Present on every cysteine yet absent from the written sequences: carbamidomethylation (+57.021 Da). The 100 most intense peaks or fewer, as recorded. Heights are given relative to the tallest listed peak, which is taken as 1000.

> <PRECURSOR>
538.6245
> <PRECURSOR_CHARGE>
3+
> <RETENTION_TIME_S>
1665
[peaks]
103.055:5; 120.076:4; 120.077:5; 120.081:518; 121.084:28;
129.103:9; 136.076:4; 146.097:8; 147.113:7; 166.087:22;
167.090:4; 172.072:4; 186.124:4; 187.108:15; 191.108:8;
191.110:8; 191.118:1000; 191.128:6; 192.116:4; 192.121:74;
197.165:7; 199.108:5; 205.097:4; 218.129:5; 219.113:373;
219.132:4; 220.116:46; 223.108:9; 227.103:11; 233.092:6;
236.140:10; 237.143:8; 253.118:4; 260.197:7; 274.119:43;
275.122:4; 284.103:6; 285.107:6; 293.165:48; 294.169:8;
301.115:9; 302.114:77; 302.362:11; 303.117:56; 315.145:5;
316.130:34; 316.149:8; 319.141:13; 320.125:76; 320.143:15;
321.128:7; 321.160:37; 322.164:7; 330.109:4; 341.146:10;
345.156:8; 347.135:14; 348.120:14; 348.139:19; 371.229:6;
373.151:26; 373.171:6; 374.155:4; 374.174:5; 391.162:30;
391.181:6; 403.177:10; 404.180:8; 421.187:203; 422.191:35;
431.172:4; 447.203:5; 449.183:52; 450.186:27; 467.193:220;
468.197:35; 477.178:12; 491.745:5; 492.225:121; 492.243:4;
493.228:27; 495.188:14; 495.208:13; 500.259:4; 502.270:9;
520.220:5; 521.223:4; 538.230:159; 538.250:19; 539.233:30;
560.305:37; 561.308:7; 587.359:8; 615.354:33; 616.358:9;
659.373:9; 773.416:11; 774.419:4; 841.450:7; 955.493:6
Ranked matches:
1. KIEMLPENVGNEIK: 0.60
Annotation:
147.113 → y1 +K
260.197 → y2 +I
560.305 → y5 +GNE
659.373 → y6 +V
773.416 → y7 +N
500.259 → y9^2+ +PE
371.229 → b3 +KIE
502.270 → b4 +M
615.354 → b5 +L
841.450 → b7 +PE
955.493 → b8 +N
129.103 → y1-18
491.745 → y9-17^2+
587.359 → a5
492.243 → y9-17^2+ isotope
561.308 → y5 isotope
616.358 → b5 isotope
774.419 → y7 isotope

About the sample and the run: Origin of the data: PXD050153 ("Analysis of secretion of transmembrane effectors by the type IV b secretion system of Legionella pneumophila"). Organism of origin: Legionella pneumophila. Digestion was done with trypsin. How were the spectra acquired? On Q Exactive, using HCD.